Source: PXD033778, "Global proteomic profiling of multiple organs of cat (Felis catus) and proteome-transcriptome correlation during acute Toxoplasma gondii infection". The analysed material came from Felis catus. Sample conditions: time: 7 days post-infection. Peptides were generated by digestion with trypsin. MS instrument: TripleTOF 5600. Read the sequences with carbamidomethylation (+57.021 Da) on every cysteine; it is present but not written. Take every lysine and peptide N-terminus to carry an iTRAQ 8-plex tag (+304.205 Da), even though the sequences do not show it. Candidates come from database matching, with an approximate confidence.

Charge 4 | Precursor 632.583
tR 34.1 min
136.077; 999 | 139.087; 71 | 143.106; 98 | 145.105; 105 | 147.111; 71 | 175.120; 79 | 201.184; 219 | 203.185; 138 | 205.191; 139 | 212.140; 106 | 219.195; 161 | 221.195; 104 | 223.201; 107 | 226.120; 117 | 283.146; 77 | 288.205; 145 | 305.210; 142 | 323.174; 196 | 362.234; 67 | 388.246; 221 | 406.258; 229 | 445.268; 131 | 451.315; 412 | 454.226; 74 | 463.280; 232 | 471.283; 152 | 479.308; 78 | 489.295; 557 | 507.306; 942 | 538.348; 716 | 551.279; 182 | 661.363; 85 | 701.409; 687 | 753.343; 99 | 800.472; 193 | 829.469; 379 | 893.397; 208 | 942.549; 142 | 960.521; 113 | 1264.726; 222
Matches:
1. TTPPQLDSDGTYFVYSK (prob. 99%)
Mods: only the fixed ones | Calculated monoisotopic mass: 2526.3103 Da | Bonds covered: 8 of 16 | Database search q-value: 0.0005 | Residues whose order the peaks leave open: D7-F13, V14-Y15
Ion assignments:
- 136.077: Imm-Y
- 305.210: tag ion
- 406.258: b1
- 451.315: y1
- 454.226: internal PQLD
- 479.308: a2
- 489.295: b2-H2O
- 507.306: b2
- 538.348: y2
- 551.279: internal PPQLD
- 701.409: b4
- 800.472: y4
- 829.469: b5
- 942.549: b6